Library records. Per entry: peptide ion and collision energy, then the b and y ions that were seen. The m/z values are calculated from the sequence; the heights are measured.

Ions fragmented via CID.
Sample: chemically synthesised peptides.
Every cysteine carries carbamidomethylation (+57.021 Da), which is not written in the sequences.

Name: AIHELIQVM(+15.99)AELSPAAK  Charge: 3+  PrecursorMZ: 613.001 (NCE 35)
[
185.1284 1 = b(2)
193.6235 1 = y(4)++
218.1499 2 = y(2)
226.1186 1 = b(4)++
237.1396 1 = y(5)++
289.1870 1 = y(3)
322.1874 2 = b(3)
339.2027 1 = b(6)++
358.2029 2 = y(7)++
386.2398 43 = y(4)
393.7214 7 = y(8)++
403.2320 8 = b(7)++
451.2299 2 = b(4)
452.7662 43 = b(8)++
467.2391 31 = y(9)++
473.2718 58 = y(5)
516.7733 77 = y(10)++
526.2839 91 = b(9)++
561.8024 59 = b(10)++
564.3140 11 = b(5)
580.8026 16 = y(11)++
586.3559 72 = y(6)
626.3237 51 = b(11)++
637.3447 7 = y(12)++
677.3981 30 = b(6)
682.8658 59 = b(12)++
693.8867 1 = y(13)++
715.3985 55 = y(7)
758.4080 2 = y(14)++
774.9081 2 = b(14)++
786.4356 100 = y(8)
805.4567 44 = b(7)
810.4267 9 = b(15)++
826.9374 3 = y(15)++
883.4795 1 = y(16)++
904.5251 32 = b(8)
933.4710 29 = y(9)
1032.5394 8 = y(10)
1051.5604 8 = b(9)
1122.5975 2 = b(10)
1160.5980 1 = y(11)
1251.6401 2 = b(11)
1273.6820 1 = y(12)
1364.7242 1 = b(12)
1451.7562 1 = b(13)
]

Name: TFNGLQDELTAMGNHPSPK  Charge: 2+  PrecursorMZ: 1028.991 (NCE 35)
[
331.1976 1 = y(3)
363.1663 1 = b(3)
420.1878 1 = b(4)
428.2504 42 = y(4)
533.2719 5 = b(5)
565.3093 8 = y(5)
641.3165 4 = y(12)++
661.3304 10 = b(6)
679.3522 11 = y(6)
736.3737 89 = y(7)
762.8592 7 = y(14)++
776.3574 19 = b(7)
847.9120 40 = y(16)++
863.8963 3 = b(16)++
867.4141 80 = y(8)
904.9334 100 = y(17)++
905.4000 100 = b(8)
907.4124 15 = b(17)++
938.4512 80 = y(9)
1018.4840 8 = b(9)
1039.4989 68 = y(10)
1119.5317 9 = b(10)
1152.5830 51 = y(11)
1190.5688 6 = b(11)
1281.6256 68 = y(12)
1321.6093 14 = b(12)
1378.6307 13 = b(13)
1396.6526 63 = y(13)
1492.6737 5 = b(14)
1524.7111 35 = y(14)
1629.7325 70 = b(15)
1637.7952 4 = y(15)
1694.8167 9 = y(16)
1808.8596 1 = y(17)
1813.8174 9 = b(17)
1910.8701 1 = b(18)
]

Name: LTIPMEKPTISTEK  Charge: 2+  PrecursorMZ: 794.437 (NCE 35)
[
276.1554 1 = y(2)
328.2231 1 = b(3)
377.2031 1 = y(3)
388.2134 1 = y(7)++
407.2306 1 = b(7)++
425.2758 1 = b(4)
452.2609 1 = y(8)++
464.2351 2 = y(4)
506.2808 1 = b(9)++
516.7822 1 = y(9)++
556.3163 1 = b(5)
577.3192 1 = y(5)
582.3025 2 = y(10)++
606.3389 1 = b(11)++
630.8289 100 = y(11)++
678.3668 2 = y(6)
685.3589 2 = b(6)
687.3708 18 = y(12)++
721.3840 1 = b(13)++
737.8947 3 = y(13)++
775.4196 14 = y(7)
813.4539 1 = b(7)
903.5146 8 = y(8)
910.5067 1 = b(8)
1011.5543 1 = b(9)
1032.5571 5 = y(9)
1124.6384 2 = b(10)
1163.5977 3 = y(10)
1211.6704 1 = b(11)
1260.6504 24 = y(11)
1312.7181 1 = b(12)
1373.7345 1 = y(12)
1441.7607 1 = b(13)
1474.7821 1 = y(13)
]

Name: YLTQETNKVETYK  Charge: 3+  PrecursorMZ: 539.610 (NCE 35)
[
147.1128 1 = y(1)
206.1155 1 = y(3)++
277.1547 8 = b(2)
310.1761 1 = y(2)
320.1711 1 = y(5)++
378.2024 1 = b(3)
384.2185 1 = y(6)++
411.2238 1 = y(3)
489.7482 1 = b(8)++
491.7638 2 = y(8)++
506.2609 1 = b(4)
539.2824 1 = b(9)++
540.2664 1 = y(4)
556.2852 2 = y(9)++
620.3144 5 = y(10)++
635.3035 1 = b(5)
639.3348 1 = y(5)
654.3275 1 = b(11)++
670.8383 100 = y(11)++
727.3803 9 = y(12)++
736.3512 1 = b(6)
767.4298 1 = y(6)
850.3941 1 = b(7)
881.4727 1 = y(7)
978.4891 1 = b(8)
982.5204 1 = y(8)
1077.5575 1 = b(9)
1111.5630 1 = y(9)
1206.6001 1 = b(10)
1307.6478 1 = b(11)
]